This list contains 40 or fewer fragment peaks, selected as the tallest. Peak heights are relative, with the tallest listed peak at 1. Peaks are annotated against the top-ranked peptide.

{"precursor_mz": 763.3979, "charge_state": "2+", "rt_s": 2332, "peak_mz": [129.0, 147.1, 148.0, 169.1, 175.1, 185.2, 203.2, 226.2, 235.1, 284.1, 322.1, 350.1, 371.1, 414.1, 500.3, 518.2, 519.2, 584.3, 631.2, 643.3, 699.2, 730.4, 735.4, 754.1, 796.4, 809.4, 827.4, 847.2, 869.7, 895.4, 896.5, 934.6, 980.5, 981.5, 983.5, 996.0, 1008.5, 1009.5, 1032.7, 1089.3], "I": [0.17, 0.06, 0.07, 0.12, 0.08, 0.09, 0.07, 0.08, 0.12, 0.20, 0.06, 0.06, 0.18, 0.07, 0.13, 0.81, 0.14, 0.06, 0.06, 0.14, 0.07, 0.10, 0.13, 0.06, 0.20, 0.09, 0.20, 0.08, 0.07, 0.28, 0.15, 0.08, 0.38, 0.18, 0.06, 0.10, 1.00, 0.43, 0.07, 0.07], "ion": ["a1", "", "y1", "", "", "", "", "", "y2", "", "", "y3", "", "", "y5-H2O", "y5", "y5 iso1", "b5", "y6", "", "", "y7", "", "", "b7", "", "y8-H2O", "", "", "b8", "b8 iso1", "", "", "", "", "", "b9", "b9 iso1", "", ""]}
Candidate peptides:
#1 RIVQSPDVIPADSE (secure)
Modifications: none; Elemental formula: C65H108N18O24; Monoisotopic mass: 1524.7784 Da; Cleavages seen: 7 of 13; Measured neutral mass: 1524.781 Da; Specificity: one end was not made by the enzyme

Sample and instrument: enzyme=trypsin. Acquisition details: instrument Orbitrap Fusion, fragmentation HCD. Fragment tolerance: 0.5 m/z.